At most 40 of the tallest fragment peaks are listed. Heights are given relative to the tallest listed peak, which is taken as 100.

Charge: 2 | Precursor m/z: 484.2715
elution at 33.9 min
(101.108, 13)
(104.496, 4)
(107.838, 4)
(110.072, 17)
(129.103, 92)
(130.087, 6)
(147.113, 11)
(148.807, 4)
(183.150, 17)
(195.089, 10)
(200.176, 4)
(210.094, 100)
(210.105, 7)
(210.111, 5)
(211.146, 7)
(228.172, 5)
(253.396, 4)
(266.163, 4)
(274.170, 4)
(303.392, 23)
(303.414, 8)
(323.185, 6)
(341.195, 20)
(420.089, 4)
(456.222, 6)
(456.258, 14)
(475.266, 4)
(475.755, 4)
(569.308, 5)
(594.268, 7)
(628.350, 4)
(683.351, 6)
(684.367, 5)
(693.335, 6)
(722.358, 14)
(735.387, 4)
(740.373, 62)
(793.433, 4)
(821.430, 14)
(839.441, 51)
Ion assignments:
mz,ion
147.113,y1+ +K
341.195,y3+ +GH
456.222,y4+ +D
569.308,y5+ +L
683.351,y6+ +N
740.373,y7+ +G
839.441,y8+ +V
228.172,b2+ +KV
684.367,b7+
821.430,b8+ +H
129.103,y1-H2O+
130.087,y1-NH3+
266.163,y2-H2O+
323.185,y3-H2O+
722.358,y7-H2O+
211.146,b2-NH3+
101.108,a1+
200.176,a2+
793.433,a8+
475.266,precursor-H2O++
475.755,precursor-NH3++
195.089,int GH
110.072,imm H
Top hit: KVGNLDGHK
Assignment confidence: 0.99
Runners-up: none in contention
Modified residues: none
Mass error: +3.9 ppm
Matched intensity: 63%
Source protein: Malic enzyme (Men-b, E1JIZ4)
Protein positions: 383-391
Order not shown by the fragments: none

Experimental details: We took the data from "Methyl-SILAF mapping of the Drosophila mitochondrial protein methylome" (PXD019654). The sample originates from Drosophila melanogaster. Proteins were cut into peptides with trypsin. Fragmentation was carried out by HCD.